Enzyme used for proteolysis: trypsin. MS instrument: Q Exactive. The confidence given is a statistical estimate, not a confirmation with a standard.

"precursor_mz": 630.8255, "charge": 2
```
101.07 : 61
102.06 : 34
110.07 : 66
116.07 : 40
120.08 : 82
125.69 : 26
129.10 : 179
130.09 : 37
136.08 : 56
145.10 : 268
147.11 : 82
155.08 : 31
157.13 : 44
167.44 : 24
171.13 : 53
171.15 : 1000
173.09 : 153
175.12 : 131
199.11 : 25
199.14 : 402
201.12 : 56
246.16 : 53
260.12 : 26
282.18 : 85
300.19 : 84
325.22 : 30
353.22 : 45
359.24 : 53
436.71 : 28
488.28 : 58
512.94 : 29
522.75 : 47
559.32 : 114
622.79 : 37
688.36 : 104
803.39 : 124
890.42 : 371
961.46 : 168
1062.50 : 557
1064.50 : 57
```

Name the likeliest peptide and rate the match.
1. VVTASDEAELAR [99%]

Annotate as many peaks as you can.
175.12 (y1), 246.16 (y2), 359.24 (y3), 488.28 (y4), 559.32 (y5), 688.36 (y6), 803.39 (y7), 890.42 (y8), 961.46 (y9), 1062.50 (y10), 199.14 (b2), 300.19 (b3), 436.71 (y8-18^2), 522.75 (y10-18^2), 282.18 (b3-18), 353.22 (b4-18), 171.15 (a2), 145.10 (int(TA-28)), 155.08 (int(TA-18)), 173.09 (int(TA)), 201.12 (int(VT)), 260.12 (int(TAS)), 102.06 (imm(E))

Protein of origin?
Eukaryotic translation initiation factor 2 subunit 1 (LOC103513682, A0A3Q0J7D1), residues 123 to 134.